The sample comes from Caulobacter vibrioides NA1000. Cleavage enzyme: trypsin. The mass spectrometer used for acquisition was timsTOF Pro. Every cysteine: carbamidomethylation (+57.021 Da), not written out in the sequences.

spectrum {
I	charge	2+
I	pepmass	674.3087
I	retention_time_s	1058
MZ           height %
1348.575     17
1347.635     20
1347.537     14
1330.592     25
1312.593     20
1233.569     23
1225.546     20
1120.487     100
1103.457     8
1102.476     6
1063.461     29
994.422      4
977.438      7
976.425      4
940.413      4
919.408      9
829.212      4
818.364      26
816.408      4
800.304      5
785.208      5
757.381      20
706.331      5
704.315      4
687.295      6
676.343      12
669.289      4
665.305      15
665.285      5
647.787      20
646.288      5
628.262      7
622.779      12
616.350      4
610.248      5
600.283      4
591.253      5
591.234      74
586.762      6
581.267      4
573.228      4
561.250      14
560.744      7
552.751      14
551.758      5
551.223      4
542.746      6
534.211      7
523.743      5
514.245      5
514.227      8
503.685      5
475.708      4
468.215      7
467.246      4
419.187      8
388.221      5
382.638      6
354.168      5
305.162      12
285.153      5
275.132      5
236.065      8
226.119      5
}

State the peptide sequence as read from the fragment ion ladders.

Neutral precursor mass: 1346.603 Da, from m/z 674.3087 at charge 2+.

y ions read from the C-terminal end; the starting point is water plus a proton (19.018):
y ion 419.187: +400.169 = a gap that this step does not resolve
y ion 534.211: +115.024 = D
y ion 591.234: +57.023 = G
y ion 704.315: +113.081 = L/I
y ion 818.364: +114.049 = N
y ion 919.408: +101.044 = T
y ion 976.425: +57.017 = G
y ion 1063.461: +87.036 = S
y ion 1120.487: +57.026 = G
y ion 1233.569: +113.082 = L/I
Gap from the last y ion to MH+: 114.04 = N

b ions in order from the N-terminus, measured from a proton (1.007):
b ion 285.153: +284.146 = perhaps F + H, or Q + R (order unknown)
b ion 757.381: +472.228 = a gap that this step does not resolve

Sequence with mass gaps: NLGSGTNLGD<gap 400.169>. L is written for L/I.

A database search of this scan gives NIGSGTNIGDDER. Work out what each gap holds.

- DER: calculated 400.171, observed 400.169
Calculated mass 1346.606 Da; observed 1346.603 Da.

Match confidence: 99%
Marked peaks: 285.153: b3; 419.187: y3; 534.211: y4; 560.744: y11++; 573.228: y5-H2O; 591.234: y5; 665.305: precursor-H2O++; 687.295: y6-NH3; 704.315: y6; 757.381: b8; 818.364: y7; 919.408: y8; 976.425: y9; 1063.461: y10; 1102.476: y11-H2O; 1103.457: y11-NH3; 1120.487: y11; 1233.569: y12